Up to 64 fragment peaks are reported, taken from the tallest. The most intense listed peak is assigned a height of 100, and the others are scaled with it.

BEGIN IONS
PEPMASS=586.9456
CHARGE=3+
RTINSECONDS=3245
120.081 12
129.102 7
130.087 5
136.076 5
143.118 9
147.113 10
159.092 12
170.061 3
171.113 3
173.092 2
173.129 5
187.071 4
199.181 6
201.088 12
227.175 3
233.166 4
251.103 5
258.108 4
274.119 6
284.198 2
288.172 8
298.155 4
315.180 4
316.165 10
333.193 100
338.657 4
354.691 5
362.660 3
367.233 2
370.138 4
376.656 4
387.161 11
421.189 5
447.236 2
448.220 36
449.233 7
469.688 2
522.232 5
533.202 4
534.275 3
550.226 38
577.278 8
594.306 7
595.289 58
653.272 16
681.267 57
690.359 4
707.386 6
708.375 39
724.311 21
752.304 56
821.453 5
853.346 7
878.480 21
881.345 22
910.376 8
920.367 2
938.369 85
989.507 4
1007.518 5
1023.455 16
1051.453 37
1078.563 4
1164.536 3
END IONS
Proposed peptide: DRDYMAEGLIFN(deam)WK
Posterior probability: 0.99
Formula: C80H115N19O24S
Monoisotopic mass: 1757.8083 Da
Precursor error: +3.8 ppm
Protein match: Phosphatidylinositol-3,5-bisphosphate 3-phosphatase MTMR14 (MTMR14, Q8NCE2)
Location: 260-273
Protein's organism: Homo sapiens
Measured neutral mass: 1757.815 Da
Order taken from the database: D1-D3
Annotation:
m/z 333.193: y2
m/z 938.369: b8
m/z 595.289: y4
m/z 681.267: b5
m/z 752.304: b6
m/z 708.375: y5
m/z 550.226: b4
m/z 1051.453: b9
m/z 448.220: y3
m/z 881.345: b7
m/z 878.480: y7
m/z 724.311: a6
m/z 653.272: a5
m/z 1023.455: a9
m/z 159.092: immonium W
m/z 120.081: immonium F
m/z 201.088: int(AE)
m/z 387.161: b3
m/z 147.113: y1
m/z 316.165: y2-NH3
m/z 143.118: int(GL-CO)
m/z 577.278: y4-H2O
m/z 910.376: a8
m/z 129.102: y1-H2O
m/z 199.181: int(LI-CO)
m/z 354.691: y5 2+
m/z 130.087: y1-NH3
m/z 1007.518: y8
m/z 136.076: immonium Y
m/z 821.453: y6
m/z 522.232: a4
m/z 315.180: y2-H2O
m/z 258.108: int(AEG)
m/z 187.071: int(EG)
m/z 989.507: y8-H2O
m/z 1078.563: y9
m/z 533.202: b4-NH3
m/z 376.656: b6 2+
m/z 370.138: b3-NH3
m/z 171.113: int(GL)
m/z 227.175: int(LI)
m/z 1164.536: b10
m/z 469.688: b8 2+
m/z 284.198: int(GLI)
m/z 173.092: int(AE-CO)

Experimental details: Sample: Homo sapiens. Protease: trypsin. These are HCD spectra.